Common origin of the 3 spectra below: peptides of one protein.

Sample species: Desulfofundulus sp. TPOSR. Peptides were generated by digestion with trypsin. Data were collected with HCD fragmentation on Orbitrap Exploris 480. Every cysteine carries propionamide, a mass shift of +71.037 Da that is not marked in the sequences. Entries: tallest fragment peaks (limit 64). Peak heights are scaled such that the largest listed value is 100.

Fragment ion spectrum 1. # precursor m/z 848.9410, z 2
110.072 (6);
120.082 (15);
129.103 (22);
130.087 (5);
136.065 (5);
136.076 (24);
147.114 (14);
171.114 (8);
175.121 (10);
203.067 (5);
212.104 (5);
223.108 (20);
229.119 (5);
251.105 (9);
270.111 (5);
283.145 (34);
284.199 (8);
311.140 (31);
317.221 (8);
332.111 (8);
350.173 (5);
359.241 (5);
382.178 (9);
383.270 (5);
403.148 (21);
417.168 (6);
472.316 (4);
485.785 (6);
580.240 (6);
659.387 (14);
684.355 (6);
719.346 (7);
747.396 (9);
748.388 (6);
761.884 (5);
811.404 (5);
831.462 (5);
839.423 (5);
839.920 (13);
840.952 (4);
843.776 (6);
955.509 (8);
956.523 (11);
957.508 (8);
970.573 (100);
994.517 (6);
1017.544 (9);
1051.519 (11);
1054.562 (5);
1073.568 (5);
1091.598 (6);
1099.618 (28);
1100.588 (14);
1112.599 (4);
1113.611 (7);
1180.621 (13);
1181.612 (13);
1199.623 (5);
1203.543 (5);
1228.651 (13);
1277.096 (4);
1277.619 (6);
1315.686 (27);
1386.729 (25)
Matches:
  YFASEEPTINSVLAR	highly likely
Peak annotations: imm(F) 120.082, imm(Y) 136.076, y1 175.121, a2 283.145, internal VLA 284.199, b2 311.140, y3 359.241, b3 382.178, y9++ 485.785, b5-H2O 580.240, y6 659.387, p-H2O++ 839.920, y9 970.573, y10 1099.618, y11 1228.651, y12 1315.686, y13 1386.729

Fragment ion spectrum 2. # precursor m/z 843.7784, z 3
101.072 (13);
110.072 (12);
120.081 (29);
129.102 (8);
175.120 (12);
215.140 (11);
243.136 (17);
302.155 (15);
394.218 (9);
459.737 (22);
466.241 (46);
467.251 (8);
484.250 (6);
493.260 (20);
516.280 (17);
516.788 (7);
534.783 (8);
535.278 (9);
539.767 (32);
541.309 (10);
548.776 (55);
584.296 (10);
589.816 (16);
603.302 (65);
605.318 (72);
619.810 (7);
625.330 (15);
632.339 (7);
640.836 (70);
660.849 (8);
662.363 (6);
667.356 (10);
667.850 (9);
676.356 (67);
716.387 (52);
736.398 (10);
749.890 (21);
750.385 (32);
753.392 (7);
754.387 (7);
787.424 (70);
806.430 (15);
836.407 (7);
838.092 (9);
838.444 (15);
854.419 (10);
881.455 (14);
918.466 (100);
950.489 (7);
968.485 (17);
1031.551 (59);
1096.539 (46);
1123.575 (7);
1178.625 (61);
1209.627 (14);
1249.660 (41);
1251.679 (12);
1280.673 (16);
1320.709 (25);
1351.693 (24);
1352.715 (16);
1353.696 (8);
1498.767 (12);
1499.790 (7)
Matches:
  LEAARPDGASQLAAFLMALHGYAR	almost certain
Peak annotations: imm(Q) 101.072, imm(H) 110.072, imm(F) 120.081, y1 175.120, a2 215.140, b2 243.136, y5++ 302.155, y7++ 394.218, y8++ 459.737, y4 466.241, y9++ 516.280, b11-H2O++ 539.767, b5 541.309, b11++ 548.776, y10++ 589.816, y5 603.302, b12++ 605.318, y11++ 625.330, b13++ 640.836, y12++ 660.849, b14-H2O++ 667.356, b14-NH3++ 667.850, b14++ 676.356, y6 716.387, b15++ 749.890, b15++ M+1 750.385, b7 753.392, y7 787.424, b16++ 806.430, p-NH3+++ 838.092, b9 881.455, y8 918.466, b10 968.485, y9 1031.551, b11 1096.539, y10 1178.625, b12 1209.627, y11 1249.660, b13 1280.673, y12 1320.709, b14 1351.693, b15 1498.767

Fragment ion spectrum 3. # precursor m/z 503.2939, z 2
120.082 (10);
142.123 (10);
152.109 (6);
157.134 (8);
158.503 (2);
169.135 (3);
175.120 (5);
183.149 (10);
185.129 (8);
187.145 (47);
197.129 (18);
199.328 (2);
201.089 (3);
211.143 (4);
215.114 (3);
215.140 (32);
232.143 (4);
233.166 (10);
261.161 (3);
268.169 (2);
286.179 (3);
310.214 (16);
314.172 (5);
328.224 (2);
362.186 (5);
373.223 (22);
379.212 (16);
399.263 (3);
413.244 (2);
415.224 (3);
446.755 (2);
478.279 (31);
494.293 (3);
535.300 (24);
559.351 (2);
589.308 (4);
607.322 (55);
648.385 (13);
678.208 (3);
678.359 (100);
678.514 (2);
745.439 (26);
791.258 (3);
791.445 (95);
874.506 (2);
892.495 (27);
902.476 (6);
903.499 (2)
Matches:
  LTLAEVFGR	almost certain
Peak annotations: imm(F) 120.082, internal LA-CO 157.134, y1 175.120, internal LA 185.129, a2 187.145, b2-H2O 197.129, internal AE 201.089, y2-NH3 215.114, b2 215.140, y2 232.143, internal TLA-H2O 268.169, internal TLA 286.179, b3-H2O 310.214, internal LAE 314.172, b3 328.224, y3-NH3 362.186, y3 379.212, b4 399.263, internal LAEV 413.244, internal TLAE 415.224, y8++ 446.755, y4 478.279, p-H2O++ 494.293, y5-H2O 589.308, y5 607.322, y6 678.359, y7 791.445, y8 892.495

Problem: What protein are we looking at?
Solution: DUF7744 domain-containing protein (SAMN02745219_00714, A0A1M6CPV5, Desulfofundulus thermosubterraneus).

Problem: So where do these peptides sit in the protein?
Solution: LTLAEVFGR (65-73), LEAARPDGASQLAAFLMALHGYAR (210-233), YFASEEPTINSVLAR (534-548).

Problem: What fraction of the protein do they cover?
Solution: Coverage 4% (48/1073 residues).